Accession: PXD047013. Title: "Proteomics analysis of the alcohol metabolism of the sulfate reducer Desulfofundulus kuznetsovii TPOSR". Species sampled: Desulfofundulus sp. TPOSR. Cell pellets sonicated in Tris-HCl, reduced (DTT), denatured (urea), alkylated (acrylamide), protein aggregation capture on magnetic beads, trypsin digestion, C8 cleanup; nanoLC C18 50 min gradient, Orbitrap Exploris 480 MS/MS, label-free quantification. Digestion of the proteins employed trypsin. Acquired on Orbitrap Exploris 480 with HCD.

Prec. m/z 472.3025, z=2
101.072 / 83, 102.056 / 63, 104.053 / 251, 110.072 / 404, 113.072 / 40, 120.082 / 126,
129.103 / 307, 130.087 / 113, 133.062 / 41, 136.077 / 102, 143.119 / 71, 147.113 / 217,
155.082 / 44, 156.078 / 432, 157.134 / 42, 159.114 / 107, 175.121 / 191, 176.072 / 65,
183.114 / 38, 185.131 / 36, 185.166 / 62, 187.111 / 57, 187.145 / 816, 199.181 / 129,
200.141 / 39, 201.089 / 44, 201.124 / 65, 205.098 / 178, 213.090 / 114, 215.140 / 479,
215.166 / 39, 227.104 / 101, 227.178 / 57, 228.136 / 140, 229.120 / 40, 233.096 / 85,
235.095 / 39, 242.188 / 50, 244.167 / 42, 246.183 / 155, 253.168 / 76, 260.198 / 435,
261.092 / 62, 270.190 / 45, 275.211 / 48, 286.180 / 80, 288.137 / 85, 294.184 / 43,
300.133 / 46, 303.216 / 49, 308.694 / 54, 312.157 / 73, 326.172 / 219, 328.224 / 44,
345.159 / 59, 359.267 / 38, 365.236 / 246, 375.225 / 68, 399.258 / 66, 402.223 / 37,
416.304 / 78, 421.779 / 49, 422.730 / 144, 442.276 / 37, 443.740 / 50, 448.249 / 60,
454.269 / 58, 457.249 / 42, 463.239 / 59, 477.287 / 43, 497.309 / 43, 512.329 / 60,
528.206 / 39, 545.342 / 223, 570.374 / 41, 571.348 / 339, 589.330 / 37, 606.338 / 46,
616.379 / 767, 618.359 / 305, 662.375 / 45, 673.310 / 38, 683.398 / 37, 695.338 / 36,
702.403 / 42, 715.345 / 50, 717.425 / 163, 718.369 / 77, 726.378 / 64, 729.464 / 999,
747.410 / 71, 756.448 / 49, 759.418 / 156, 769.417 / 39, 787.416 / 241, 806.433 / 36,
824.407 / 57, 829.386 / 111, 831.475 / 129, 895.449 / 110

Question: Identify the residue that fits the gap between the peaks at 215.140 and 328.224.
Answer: The spacing comes out at 113.084. That corresponds to leucine or isoleucine (L/I), residue mass 113.084.

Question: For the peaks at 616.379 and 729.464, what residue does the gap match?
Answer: A residue mass of 113.084, that of leucine or isoleucine (L/I), matches the observed gap of 113.085.

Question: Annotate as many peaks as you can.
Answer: [(175.121, "y1+ +R"), (303.216, "y2+ +K"), (416.304, "y3+ +I"), (545.342, "y4+ +E"), (616.379, "y5+ +A"), (308.694, "y5++"), (729.464, "y6+ +I"), (365.236, "y6++"), (421.779, "y7++ +L"), (215.140, "b2+ +TL"), (328.224, "b3+ +I"), (399.258, "b4+ +A"), (187.145, "a2+"), (102.056, "imm E")]

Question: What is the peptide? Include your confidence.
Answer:
1) TLIAEIKR: 99%